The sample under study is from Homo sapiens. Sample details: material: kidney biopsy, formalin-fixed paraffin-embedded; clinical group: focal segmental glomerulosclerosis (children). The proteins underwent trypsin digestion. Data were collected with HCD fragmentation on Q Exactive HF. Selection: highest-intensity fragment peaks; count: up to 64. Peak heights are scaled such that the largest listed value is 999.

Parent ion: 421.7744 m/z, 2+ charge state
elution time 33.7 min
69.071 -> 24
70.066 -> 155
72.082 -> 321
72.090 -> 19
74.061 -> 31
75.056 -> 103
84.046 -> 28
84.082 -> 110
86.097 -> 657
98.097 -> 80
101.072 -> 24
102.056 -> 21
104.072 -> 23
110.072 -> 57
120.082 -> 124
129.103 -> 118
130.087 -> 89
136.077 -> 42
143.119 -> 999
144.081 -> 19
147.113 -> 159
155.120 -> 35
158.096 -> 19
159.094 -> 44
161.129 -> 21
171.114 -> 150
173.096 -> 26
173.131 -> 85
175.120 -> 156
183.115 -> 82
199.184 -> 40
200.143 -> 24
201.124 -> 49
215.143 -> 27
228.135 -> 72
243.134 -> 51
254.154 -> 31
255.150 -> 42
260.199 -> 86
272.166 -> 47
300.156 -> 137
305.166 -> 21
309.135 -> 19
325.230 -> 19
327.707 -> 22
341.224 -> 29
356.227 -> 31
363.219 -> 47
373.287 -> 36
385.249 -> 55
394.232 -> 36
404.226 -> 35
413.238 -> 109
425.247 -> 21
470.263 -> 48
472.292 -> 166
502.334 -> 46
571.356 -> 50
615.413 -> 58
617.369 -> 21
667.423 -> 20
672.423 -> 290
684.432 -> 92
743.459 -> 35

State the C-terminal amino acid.
The residue is lysine (K).

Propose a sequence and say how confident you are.
[Carbamidomethyl]-IGIEIIK
How sure: 85%

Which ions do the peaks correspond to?
imm. E-H2O = 84.046; imm. K-NH3 = 84.082; imm. L/I = 86.097; imm. E = 102.056; y1-H2O = 129.103; y1-NH3 = 130.087; a1 = 143.119; y1 = 147.113; b1 = 171.114; a2 = 200.143; b2 = 228.135; internal IE = 243.134; y2 = 260.199; internal GIE = 300.156; b3 = 341.224; y3 = 373.287; b4 = 470.263; y4 = 502.334; y5 = 615.413; y6 = 672.423

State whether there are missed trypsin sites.
None were missed.